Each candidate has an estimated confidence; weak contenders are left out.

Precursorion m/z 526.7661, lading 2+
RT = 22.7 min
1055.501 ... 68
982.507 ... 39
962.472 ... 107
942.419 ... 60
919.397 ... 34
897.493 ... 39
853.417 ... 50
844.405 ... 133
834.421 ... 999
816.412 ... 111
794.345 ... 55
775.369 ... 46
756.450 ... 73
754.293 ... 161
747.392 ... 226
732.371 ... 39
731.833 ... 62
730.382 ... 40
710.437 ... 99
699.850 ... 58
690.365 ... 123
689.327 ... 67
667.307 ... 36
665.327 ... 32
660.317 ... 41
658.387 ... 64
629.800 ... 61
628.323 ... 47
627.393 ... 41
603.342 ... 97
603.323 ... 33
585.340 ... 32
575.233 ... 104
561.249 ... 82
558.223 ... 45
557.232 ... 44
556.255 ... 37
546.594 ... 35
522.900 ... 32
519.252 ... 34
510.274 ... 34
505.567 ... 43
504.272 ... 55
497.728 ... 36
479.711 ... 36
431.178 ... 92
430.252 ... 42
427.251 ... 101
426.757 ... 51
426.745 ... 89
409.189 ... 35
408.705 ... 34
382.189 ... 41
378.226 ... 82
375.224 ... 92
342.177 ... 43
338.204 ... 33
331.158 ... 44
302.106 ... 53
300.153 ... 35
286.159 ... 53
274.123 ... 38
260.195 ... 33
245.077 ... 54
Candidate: AFSGSVEDIK [near certain, 99%]
Modifications: none
Monoisotopic mass: 1051.5186 Da
Mass error: -0.9 ppm
Protein's organism: Brucella abortus
Order taken from the database: A1-F2, I9-K10
Explained peaks: y2 = 260.20; y3 = 375.22; y8-H2O++ = 408.71; int(SVED) = 431.18; y4 = 504.27; y5 = 603.34; y6 = 690.37; y7 = 747.39; y8-H2O = 816.41; y8 = 834.42

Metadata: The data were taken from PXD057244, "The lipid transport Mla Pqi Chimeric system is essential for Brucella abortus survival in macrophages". The origin of the sample is Brucella abortus. The protein sample was treated with trypsin for digestion. Instrument of acquisition: timsTOF Pro.